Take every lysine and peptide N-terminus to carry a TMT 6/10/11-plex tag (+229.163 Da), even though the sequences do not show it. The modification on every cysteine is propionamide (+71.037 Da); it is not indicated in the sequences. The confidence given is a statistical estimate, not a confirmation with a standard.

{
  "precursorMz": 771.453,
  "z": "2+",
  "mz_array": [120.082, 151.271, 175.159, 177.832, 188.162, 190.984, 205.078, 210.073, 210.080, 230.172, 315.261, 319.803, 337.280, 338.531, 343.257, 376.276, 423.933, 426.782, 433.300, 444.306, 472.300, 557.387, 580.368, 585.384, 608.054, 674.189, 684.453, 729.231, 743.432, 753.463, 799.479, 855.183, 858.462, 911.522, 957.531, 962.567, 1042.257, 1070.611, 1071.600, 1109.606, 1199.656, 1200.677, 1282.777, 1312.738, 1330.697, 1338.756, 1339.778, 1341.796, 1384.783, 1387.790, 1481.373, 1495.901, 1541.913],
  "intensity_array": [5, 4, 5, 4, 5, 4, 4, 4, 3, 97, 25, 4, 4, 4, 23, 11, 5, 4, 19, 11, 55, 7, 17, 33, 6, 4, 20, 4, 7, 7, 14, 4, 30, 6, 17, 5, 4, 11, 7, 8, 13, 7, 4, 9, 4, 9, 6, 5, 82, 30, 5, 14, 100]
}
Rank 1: LELVS[Formyl]YFGK
Probability correct: 90%
PTMs: formylation on S5
Elemental formula: C68[13C]8H118N12[15N]2O19
Calculated monoisotopic mass: 1540.8907 Da
Bonds covered: 8 of 8
Protein match: 2',3'-cyclic-nucleotide 3'-phosphodiesterase (Cnp, P16330)
Organism: Mus musculus
Observed mass: 1540.891 Da
Peak annotations: y1 at 376.276, y2 at 433.300, y3 at 580.368, y4 at 743.432, y5 at 858.462, y6 at 957.531, y7 at 1070.611, y8 at 1199.656, b1 at 343.257, b2 at 472.300, b3 at 585.384, b4 at 684.453, b5 at 799.479, b7 at 1109.606, a1 at 315.261, a2 at 444.306, a3 at 557.387, p at 1541.913, immonium F at 120.082, intact tag at 230.172

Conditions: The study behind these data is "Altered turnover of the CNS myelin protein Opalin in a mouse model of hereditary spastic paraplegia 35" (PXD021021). The sample material stems from Mus musculus. Conditions of this sample: material: brain myelin; mixed conditions: wild type and FA2H knockout at 6, 13 and 17 months. Cleaved with trypsin. Mass spectrometer: LTQ Orbitrap Velos. Fragment peaks have been charge-reduced to 1+ wherever their charge could be determined.